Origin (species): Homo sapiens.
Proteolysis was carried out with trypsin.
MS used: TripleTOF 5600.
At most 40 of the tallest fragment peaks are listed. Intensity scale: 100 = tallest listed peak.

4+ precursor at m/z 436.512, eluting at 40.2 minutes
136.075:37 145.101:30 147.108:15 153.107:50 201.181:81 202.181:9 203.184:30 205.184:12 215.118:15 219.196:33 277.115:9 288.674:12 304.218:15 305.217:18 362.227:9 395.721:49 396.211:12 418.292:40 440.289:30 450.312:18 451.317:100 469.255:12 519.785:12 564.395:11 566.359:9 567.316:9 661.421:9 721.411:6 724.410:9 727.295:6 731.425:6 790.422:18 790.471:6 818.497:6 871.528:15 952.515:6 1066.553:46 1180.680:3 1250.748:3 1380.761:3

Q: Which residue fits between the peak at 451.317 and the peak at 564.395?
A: The match is leucine or isoleucine (L/I): gap 113.078, residue mass 113.084.

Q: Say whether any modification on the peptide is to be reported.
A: Yes. Mods: an iTRAQ 8-plex tag on the N-terminus and an iTRAQ 8-plex tag on K9.

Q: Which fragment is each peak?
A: b_2(2+) (288.67) | b_4(2+) (395.72) | y_1 (451.32) | b_5(2+) (469.26) | y_2 (564.40) | b_4 (790.42) | b_6 (1066.55)

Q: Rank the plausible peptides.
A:
* [iTRAQ8plex]-RDVDFELIK[iTRAQ8plex] | 99%

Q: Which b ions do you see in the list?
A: b2, b4, b5 and b6.

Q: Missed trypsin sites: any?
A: The enzyme failed to cut after R1, giving a count of 1.